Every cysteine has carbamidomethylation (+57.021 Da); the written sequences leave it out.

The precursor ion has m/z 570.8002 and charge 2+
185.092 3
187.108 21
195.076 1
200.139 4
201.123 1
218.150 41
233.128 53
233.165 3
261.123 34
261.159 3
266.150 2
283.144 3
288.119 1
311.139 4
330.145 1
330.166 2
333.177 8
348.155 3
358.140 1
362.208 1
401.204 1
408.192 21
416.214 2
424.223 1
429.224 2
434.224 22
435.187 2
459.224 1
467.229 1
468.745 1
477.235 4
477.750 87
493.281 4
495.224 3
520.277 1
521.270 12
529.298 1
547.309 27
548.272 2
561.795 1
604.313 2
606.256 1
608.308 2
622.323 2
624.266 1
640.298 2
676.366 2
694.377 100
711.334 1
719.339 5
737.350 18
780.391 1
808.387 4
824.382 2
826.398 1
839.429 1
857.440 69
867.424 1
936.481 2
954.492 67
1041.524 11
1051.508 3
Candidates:
#1 VSPYFITDAK (0.99)
Cleavages seen: 8 of 9; Protein match: Mitochondrial heat shock protein 60-like protein (CTHT_0006080, G0RYB3); Protein positions: 226-235; Protein's organism: Chaetomium thermophilum; Measured neutral mass: 1139.586 Da; Cleavage: one end was not made by the enzyme; Order not shown by the fragments: A9-K10
Marked peaks: 218.15 y2 | 333.18 y3 | 434.22 y4 | 547.31 y5 | 694.38 y6 | 857.44 y7 | 429.22 y7++ | 954.49 y8 | 477.75 y8++ | 1041.52 y9 | 521.27 y9++ | 187.11 b2 | 200.14 y2-H2O | 201.12 y2-NH3 | 416.21 y4-H2O | 529.30 y5-H2O | 676.37 y6-H2O | 839.43 y7-H2O | 936.48 y8-H2O | 468.75 y8-H2O++ | 266.15 b3-H2O | 561.80 p-H2O++ | 185.09 internal-SP | 233.13 internal-PY-CO | 233.17 internal-FI-CO | 261.12 internal-PY | 261.16 internal-FI | 283.14 internal-YF-CO | 288.12 internal-TDA | 311.14 internal-YF | 330.15 internal-SPY-H2O | 330.17 internal-ITD | 348.16 internal-SPY | 362.21 internal-FIT | 401.20 internal-ITDA | 408.19 internal-PYF | 424.22 internal-YFI | 477.24 internal-FITD | 495.22 internal-SPYF | 622.32 internal-PYFIT | 737.35 internal-PYFITD

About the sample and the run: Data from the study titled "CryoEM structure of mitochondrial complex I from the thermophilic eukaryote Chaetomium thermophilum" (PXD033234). Sample from Thermochaetoides thermophila. Sample details: material: purified mitochondrial complex I. Protein cleavage by trypsin. The measurements used Orbitrap Fusion Lumos as the mass spectrometer and HCD for fragmentation.